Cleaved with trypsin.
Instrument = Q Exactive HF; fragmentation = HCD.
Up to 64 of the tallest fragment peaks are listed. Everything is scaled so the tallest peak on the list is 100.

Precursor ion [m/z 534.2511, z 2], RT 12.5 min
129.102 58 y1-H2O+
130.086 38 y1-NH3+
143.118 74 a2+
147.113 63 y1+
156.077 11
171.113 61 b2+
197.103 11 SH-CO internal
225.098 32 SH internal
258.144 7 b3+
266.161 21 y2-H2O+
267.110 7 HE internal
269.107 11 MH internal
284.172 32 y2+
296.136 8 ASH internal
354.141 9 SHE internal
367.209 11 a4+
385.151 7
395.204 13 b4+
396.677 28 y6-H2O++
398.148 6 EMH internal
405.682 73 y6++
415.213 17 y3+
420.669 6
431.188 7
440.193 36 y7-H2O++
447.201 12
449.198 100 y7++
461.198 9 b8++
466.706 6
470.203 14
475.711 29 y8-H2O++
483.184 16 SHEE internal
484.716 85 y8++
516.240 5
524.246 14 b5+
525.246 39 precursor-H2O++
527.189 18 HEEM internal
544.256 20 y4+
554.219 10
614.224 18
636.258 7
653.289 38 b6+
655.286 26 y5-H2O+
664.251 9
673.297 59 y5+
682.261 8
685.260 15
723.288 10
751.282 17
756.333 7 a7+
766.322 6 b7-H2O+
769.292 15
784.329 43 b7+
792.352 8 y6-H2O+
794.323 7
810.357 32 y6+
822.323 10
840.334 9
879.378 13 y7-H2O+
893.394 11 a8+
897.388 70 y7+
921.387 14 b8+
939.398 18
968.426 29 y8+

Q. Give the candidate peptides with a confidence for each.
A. VASHEEMHK (very strong)

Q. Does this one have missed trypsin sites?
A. No, none.